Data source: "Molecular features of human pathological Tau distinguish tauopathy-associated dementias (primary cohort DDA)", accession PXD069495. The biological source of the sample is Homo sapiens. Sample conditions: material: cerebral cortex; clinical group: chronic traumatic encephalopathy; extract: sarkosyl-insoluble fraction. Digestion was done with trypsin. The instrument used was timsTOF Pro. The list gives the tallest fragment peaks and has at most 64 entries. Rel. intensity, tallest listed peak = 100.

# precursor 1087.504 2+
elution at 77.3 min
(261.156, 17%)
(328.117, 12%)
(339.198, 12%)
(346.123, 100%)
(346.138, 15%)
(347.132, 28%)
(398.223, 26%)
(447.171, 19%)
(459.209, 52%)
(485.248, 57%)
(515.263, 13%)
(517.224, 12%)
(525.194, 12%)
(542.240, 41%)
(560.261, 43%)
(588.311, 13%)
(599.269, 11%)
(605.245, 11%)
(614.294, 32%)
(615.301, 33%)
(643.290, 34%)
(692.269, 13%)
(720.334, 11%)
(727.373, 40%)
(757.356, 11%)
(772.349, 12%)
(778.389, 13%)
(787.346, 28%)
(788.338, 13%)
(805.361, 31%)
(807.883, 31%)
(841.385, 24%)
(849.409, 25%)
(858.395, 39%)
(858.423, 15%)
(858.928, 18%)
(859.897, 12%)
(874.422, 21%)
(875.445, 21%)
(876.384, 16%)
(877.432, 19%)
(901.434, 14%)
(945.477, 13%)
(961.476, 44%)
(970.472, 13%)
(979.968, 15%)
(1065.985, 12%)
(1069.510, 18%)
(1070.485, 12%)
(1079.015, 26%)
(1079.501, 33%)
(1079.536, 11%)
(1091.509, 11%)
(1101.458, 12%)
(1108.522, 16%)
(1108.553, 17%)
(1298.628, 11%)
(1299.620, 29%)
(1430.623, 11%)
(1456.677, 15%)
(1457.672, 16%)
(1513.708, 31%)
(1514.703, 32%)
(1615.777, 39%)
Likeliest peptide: SEEITTGSAW[+3.9949]FSFLESHNK, probability 0.90
Formula: C96H140N24O34
Monoisotopic mass: 2172.9964 Da
Cleavages seen: 14 of 18
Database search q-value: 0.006
Measured neutral mass: 2172.993 Da
Identified fragments: b3 346.12; y4 485.25; b4 459.21; y8 961.48; b5 560.26; b5-18 542.24; y6 727.37; y15^2+ 858.40; b6-18 643.29; y5 614.29; y13 iso1 1514.70; b8 805.36; y13 1513.71; y14^2+ 807.88; b8-18 787.35; y3 398.22; y15-18^2+ 849.41; y9 1108.55; y2 261.16; b9 876.38; y12 iso1 1457.67; y12 1456.68; y17-18^2+ 970.47; b3-18 328.12; y12-17^2+ 720.33; y10 1298.63; y13^2+ 757.36; y9-17 1091.51